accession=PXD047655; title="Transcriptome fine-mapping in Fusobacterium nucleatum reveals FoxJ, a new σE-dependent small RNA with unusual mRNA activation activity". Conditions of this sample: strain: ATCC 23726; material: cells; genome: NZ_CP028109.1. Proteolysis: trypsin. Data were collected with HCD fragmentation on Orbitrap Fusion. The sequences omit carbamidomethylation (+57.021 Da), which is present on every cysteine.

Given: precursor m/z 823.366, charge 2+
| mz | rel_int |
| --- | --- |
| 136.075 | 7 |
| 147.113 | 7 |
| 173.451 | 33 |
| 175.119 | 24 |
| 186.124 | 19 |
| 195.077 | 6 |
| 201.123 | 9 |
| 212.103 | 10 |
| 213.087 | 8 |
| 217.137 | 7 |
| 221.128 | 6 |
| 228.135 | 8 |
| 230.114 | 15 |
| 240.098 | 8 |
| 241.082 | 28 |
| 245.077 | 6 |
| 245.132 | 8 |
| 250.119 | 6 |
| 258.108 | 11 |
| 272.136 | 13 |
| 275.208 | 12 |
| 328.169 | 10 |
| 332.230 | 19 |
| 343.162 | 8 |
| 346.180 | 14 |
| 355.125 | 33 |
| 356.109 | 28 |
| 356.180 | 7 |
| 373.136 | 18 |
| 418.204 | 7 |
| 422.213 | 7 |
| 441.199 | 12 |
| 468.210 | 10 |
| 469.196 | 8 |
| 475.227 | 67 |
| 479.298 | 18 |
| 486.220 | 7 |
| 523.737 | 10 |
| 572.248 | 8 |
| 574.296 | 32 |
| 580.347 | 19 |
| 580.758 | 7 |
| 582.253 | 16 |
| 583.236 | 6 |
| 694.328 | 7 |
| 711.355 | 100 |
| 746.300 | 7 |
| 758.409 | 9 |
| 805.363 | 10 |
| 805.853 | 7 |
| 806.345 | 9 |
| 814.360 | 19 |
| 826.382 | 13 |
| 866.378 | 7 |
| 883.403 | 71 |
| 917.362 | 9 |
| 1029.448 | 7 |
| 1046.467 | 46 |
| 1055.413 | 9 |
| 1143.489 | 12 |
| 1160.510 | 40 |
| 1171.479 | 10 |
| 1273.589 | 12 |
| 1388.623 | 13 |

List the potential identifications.
- QEDLNYGDHVGNER	99%

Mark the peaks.
* 175.119 = y1
* 418.204 = y3
* 475.227 = y4
* 574.296 = y5
* 711.355 = y6
* 826.382 = y7
* 883.403 = y8
* 1046.467 = y9
* 523.737 = y9 2+
* 1160.510 = y10
* 580.758 = y10 2+
* 1273.589 = y11
* 1388.623 = y12
* 258.108 = b2
* 373.136 = b3
* 486.220 = b4
* 694.328 = y6-NH3
* 866.378 = y8-NH3
* 1029.448 = y9-NH3
* 1143.489 = y10-NH3
* 572.248 = y10-NH3 2+
* 240.098 = b2-H2O
* 241.082 = b2-NH3
* 355.125 = b3-H2O
* 356.109 = b3-NH3
* 468.210 = b4-H2O
* 469.196 = b4-NH3
* 582.253 = b5-H2O
* 583.236 = b5-NH3
* 746.300 = b6-NH3
* 917.362 = b8-H2O
* 1055.413 = b9-NH3
* 230.114 = a2
* 814.360 = prec-H2O 2+
* 228.135 = int. LN
* 245.077 = int. ED
* 343.162 = int. DLN
* 136.075 = imm Y